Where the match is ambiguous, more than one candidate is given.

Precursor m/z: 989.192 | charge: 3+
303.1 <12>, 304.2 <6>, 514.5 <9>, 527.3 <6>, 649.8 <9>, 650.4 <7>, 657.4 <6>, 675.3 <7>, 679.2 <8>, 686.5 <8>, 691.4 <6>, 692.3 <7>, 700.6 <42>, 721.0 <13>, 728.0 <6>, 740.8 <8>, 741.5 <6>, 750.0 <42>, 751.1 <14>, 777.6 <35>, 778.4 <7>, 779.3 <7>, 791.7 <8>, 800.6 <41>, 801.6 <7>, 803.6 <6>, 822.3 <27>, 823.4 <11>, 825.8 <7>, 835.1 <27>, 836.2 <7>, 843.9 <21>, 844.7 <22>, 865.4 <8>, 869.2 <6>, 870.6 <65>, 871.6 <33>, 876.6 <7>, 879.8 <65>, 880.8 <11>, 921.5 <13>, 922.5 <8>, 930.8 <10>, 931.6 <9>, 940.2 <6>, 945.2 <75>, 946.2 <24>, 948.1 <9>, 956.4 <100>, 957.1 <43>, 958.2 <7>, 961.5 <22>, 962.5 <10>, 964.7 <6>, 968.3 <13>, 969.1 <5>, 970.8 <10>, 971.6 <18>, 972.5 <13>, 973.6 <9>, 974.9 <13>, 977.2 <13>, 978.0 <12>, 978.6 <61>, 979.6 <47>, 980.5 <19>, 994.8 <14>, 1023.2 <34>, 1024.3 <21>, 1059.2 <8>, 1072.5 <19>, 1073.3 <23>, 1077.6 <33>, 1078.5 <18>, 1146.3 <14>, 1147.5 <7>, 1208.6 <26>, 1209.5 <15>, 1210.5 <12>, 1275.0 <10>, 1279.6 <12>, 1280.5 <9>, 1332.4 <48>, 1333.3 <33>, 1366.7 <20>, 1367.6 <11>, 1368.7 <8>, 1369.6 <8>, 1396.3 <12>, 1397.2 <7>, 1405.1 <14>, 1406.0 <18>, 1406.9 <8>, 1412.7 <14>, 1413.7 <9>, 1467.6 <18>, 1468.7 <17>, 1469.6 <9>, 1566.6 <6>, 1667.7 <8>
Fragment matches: 303.1 -> y2 +QR | 675.3 -> y5 +QED | 822.3 -> y6 +F | 921.5 -> y7 +V | 978.6 -> y8 +G | 1077.6 -> y9 +V | 1208.6 -> y10 +M | 1279.6 -> y11 +A | 1366.7 -> y12 +S | 1566.6 -> y14 +VT | 1667.7 -> y15 +T | 514.5 -> b3 +[TMT6plex]-GVQ | 700.6 -> b9++ | 750.0 -> b10++ +V | 800.6 -> b11++ +T | 843.9 -> b12++ +S | 879.8 -> b13++ +A | 945.2 -> b14++ +M | 994.8 -> b15++ +V | 1023.2 -> b16++ +G | 1146.3 -> b18++ +VF | 1275.0 -> b20++ +QE | 1332.4 -> b21++ +D | 1396.3 -> b22++ +Q | 657.4 -> y5-H2O | 961.5 -> y8-NH3 | 791.7 -> b11-H2O++ | 870.6 -> b13-H2O++ | 823.4 -> y6 13C | 922.5 -> y7 13C | 962.5 -> y8-NH3 13C | 979.6 -> y8 13C | 1078.5 -> y9 13C | 1209.5 -> y10 13C | 1280.5 -> y11 13C | 1367.6 -> y12 13C
Top candidate: [TMT6plex]-GVQK[TMT6plex]PGSWTVTSAMVGVFQEDQR 99%
Modified residues: a TMT 6/10/11-plex tag on the N-terminus and a TMT 6/10/11-plex tag on K4; Elemental formula: C125[13C]8H211N33[15N]2O39S; Matched intensity: 50%; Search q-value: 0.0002; From protein: GTP cyclohydrolase 1 (folE, Q54769); Location: 174-196; Neutral mass: 2964.554 Da

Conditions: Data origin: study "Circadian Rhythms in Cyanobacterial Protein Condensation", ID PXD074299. Sample from Synechococcus elongatus PCC 7942 = FACHB-805. The study asks how the circadian clock controls glycogen metabolism in the cyanobacterium Synechococcus elongatus PCC 7942, focusing on rhythmic condensation of glycogen synthase GlgA. Cells collected at dawn and dusk were separated into insoluble pellet and soluble supernatant fractions, and their proteomes were compared by TMT-labelled quantitative proteomics. The sample: strain: PCC 7942; time: dawn; extract: soluble supernatant fraction. Peptides were generated by digestion with trypsin. Fragment spectra were generated by CID and measured on Orbitrap Fusion Lumos. Expect fragment mass errors of up to 0.5 m/z.